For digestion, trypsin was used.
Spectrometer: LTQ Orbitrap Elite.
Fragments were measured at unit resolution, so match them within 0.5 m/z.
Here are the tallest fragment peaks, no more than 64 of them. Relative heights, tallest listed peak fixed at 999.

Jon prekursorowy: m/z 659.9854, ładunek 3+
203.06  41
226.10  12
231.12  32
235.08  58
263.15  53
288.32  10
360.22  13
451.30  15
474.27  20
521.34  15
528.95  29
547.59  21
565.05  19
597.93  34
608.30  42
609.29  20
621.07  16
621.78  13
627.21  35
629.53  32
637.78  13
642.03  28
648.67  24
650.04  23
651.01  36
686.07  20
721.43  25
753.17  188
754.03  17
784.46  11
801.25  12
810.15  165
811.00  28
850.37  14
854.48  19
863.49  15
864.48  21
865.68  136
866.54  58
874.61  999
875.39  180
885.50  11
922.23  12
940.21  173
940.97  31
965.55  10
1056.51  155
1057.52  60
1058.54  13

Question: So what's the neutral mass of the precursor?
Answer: From (m/z − 1.00728) × 3 we get 1976.934 Da.

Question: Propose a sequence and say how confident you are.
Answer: VMENPNVTKDELSASTDK (confidence 0.99)

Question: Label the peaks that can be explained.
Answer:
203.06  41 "a2+"
226.10  12 "?"
231.12  32 "b2+"
235.08  58 "?"
263.15  53 "?"
288.32  10 "?"
360.22  13 "?"
451.30  15 "?"
474.27  20 "?"
521.34  15 "?"
528.95  29 "?"
547.59  21 "y10++"
565.05  19 "?"
597.93  34 "y11++"
608.30  42 "y6+"
609.29  20 "y6+ iso1"
621.07  16 "?"
621.78  13 "?"
627.21  35 "y17+++"
629.53  32 "b11++"
637.78  13 "?"
642.03  28 "?"
648.67  24 "?"
650.04  23 "?"
651.01  36 "?"
686.07  20 "b12++"
721.43  25 "y7+"
753.17  188 "y14++"
754.03  17 "?"
784.46  11 "?"
801.25  12 "?"
810.15  165 "y15++"
811.00  28 "?"
850.37  14 "?"
854.48  19 "?"
863.49  15 "?"
864.48  21 "?"
865.68  136 "y16-H2O++"
866.54  58 "?"
874.61  999 "y16++"
875.39  180 "?"
885.50  11 "?"
922.23  12 "?"
940.21  173 "y17++"
940.97  31 "?"
965.55  10 "?"
1056.51  155 "?"
1057.52  60 "?"
1058.54  13 "?"

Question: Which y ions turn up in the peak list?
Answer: y6, y7, y10, y11, y14, y15, y16 and y17.

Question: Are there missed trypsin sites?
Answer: Total missed: 1 (after K9).

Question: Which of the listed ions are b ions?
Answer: b2, b11 and b12.

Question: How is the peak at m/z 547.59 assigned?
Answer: It is y10++ at m/z 547.59: the last 10 residues (KDELSASTDK), charge 2+.